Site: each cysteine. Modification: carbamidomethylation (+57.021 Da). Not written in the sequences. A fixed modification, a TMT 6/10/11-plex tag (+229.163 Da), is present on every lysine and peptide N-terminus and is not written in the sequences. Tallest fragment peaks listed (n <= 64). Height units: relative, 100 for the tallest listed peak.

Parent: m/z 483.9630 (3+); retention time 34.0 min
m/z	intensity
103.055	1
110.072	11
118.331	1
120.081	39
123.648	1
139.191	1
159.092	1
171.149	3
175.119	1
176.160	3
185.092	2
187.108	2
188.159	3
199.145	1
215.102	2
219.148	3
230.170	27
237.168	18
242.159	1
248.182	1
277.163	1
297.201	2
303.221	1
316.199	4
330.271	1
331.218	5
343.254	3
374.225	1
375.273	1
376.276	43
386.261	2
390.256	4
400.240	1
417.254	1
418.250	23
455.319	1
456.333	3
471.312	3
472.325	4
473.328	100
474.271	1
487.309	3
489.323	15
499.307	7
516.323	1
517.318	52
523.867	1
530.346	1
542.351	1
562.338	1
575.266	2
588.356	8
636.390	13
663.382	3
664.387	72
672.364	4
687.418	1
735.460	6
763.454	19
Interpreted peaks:
y1 +K 376.276
y2 +P 473.328
y2++ 237.168
y3 +D 588.356
y4 +V 687.418
b1 +T 331.218
b2 +S 418.250
b3 +V 517.318
b4 +F 664.387
b5 +V 763.454
y2-H2O 455.319
b2-H2O 400.240
b3-H2O 499.307
a1 303.221
a2 390.256
a3 489.323
a4 636.390
a5 735.460
VV-CO internal 171.149
SV internal 187.108
VV internal 199.145
VD internal 215.102
imm. F 120.081
intact tag 230.170
Sequences that fit:
- TSVFVVDPK: very strong, 99%
PTMs: only the fixed ones
Molecular formula: C62[13C]8H114N12[15N]2O18
Calculated monoisotopic mass: 1448.8645 Da
Share of listed intensity explained: 86%
Observed mass: 1448.867 Da

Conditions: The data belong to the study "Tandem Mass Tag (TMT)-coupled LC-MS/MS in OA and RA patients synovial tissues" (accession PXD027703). The sample analysed here came from Homo sapiens. Conditions of this sample: run type: fraction series; material: synovial tissue; mixed groups: rheumatoid arthritis pools and osteoarthritis pools; extract: high pH reversed-phase peptide fraction. Digestion protease: trypsin. Acquired on Q Exactive with HCD.